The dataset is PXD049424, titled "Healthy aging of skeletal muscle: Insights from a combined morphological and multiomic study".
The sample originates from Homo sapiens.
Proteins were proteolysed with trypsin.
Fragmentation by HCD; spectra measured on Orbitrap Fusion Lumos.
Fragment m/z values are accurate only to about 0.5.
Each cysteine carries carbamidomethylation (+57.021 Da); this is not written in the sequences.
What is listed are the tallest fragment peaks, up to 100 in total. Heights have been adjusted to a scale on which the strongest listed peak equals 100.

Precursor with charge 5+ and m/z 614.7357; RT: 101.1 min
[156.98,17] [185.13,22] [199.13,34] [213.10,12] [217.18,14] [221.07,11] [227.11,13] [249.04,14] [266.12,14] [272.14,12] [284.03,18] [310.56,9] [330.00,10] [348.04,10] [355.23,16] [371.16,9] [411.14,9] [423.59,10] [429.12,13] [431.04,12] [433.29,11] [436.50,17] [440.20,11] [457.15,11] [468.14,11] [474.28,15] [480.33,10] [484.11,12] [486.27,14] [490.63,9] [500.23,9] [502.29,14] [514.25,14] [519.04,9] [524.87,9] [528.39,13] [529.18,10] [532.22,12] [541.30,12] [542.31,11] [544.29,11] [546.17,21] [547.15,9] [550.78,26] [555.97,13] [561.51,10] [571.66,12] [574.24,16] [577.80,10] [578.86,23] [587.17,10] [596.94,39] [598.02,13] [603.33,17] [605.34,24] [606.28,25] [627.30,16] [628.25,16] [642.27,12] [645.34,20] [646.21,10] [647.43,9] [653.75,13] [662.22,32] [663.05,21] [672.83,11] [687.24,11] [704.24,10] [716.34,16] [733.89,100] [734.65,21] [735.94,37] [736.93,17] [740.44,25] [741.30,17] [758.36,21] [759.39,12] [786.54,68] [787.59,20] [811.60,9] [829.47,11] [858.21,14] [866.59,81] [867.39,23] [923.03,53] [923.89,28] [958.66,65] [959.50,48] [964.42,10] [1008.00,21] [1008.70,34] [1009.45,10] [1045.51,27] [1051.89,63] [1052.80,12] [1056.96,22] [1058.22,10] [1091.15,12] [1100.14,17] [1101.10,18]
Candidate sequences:
- LLTFVLALPSVALCTFNSYLHSGHRPR (0.99)
PTMs: only the fixed ones
Precursor error: +1.3 ppm
Cleavages seen: 13 of 26
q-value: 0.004
Protein match: Cytochrome c oxidase subunit 6A2, mitochondrial (COX6A2, Q02221)
Organism: Homo sapiens
Observed mass: 3068.642 Da
Order not fixed by the main ion series: T3-V5, L6-A7, N17-R25, P26-R27
Explained peaks: 272.14 -> y2 +PR; 662.22 -> y11^2; 735.94 -> y12^2 +F; 786.54 -> y13^2 +T; 866.59 -> y14^2 +C; 923.03 -> y15^2 +L; 958.66 -> y16^2 +A; 1008.00 -> y17^2 +V; 1051.89 -> y18^2 +S; 1100.14 -> y19^2 +P; 733.89 -> y19^3; 227.11 -> b2 +LL; 574.24 -> b5 +TFV; 758.36 -> b7 +LA; 740.44 -> b7-18; 199.13 -> a2; 605.34 -> y5-17 or y10^2; 759.39 -> b7 iso1